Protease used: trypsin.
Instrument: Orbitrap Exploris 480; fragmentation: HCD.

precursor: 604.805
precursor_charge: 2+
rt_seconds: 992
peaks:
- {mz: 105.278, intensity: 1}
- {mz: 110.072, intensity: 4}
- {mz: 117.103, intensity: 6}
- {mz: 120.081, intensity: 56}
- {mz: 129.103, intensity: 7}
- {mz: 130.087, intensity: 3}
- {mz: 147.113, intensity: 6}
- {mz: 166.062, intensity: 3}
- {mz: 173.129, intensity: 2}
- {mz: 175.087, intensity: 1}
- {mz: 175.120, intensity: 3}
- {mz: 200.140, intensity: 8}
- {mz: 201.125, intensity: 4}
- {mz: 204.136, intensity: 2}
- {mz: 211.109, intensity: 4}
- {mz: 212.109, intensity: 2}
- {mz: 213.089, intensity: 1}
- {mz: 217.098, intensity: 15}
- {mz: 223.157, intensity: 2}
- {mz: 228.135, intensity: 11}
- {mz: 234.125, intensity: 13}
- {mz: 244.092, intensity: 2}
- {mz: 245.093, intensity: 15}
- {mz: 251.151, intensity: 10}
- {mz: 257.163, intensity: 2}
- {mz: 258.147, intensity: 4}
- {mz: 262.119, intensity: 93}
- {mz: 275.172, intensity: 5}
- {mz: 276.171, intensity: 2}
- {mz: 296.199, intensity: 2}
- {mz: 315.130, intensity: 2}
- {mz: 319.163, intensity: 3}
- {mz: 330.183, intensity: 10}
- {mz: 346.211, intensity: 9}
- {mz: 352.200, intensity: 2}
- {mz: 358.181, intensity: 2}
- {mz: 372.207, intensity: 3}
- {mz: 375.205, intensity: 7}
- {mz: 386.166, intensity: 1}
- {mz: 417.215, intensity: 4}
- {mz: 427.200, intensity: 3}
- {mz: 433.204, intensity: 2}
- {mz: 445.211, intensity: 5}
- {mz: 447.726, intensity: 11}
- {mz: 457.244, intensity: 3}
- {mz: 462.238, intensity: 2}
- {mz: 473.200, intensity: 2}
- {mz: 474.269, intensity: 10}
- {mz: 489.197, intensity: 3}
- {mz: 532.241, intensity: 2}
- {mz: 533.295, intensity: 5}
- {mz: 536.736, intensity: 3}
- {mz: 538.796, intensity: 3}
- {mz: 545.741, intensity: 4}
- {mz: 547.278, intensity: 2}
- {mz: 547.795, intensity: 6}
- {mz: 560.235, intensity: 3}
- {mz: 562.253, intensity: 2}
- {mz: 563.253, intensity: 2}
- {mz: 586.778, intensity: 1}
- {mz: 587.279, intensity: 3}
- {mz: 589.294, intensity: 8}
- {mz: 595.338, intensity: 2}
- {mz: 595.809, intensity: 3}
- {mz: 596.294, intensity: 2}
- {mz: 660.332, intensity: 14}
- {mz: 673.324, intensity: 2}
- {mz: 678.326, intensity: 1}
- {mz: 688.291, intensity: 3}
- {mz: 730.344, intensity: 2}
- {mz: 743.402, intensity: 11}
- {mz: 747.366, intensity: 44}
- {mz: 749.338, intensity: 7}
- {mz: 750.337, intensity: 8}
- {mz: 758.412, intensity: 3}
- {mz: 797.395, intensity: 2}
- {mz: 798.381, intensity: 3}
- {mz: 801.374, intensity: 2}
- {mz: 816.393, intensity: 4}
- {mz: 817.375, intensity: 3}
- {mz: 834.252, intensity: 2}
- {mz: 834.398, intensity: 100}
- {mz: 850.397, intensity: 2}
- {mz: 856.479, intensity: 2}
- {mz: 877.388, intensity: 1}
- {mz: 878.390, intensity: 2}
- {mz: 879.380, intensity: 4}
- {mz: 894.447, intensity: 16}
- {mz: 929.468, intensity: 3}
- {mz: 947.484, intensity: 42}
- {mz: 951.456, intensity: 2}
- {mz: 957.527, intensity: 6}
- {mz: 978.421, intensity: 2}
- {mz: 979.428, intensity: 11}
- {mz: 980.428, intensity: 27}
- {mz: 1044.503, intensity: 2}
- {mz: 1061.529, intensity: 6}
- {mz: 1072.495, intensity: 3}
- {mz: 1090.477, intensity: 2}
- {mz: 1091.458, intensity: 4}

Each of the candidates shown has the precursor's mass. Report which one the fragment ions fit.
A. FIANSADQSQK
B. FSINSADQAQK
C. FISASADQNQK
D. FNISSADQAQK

D.

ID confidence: confident
Identified fragments: 147.113 = y1+; 275.172 = y2+; 346.211 = y3+; 474.269 = y4+; 589.294 = y5+; 660.332 = y6+; 747.366 = y7+; 834.398 = y8+; 947.484 = y9+; 1061.529 = y10+; 262.119 = b2+; 375.205 = b3+; 462.238 = b4+; 129.103 = y1-H2O+; 130.087 = y1-NH3+; 257.163 = y2-H2O+; 258.147 = y2-NH3+; 457.244 = y4-NH3+; 730.344 = y7-NH3+; 816.393 = y8-H2O+; 817.375 = y8-NH3+; 929.468 = y9-H2O+; 1044.503 = y10-NH3+; 245.093 = b2-NH3+; 358.181 = b3-NH3+; 445.211 = b4-NH3+; 532.241 = b5-NH3+; 234.125 = a2+; 596.294 = p-NH3++; 173.129 = internal-IS-CO; 200.140 = internal-NI-CO; 201.125 = internal-IS; 228.135 = internal-NI; 244.092 = internal-DQ; 315.130 = internal-ADQ; 386.166 = internal-ADQA; 120.081 = imm. F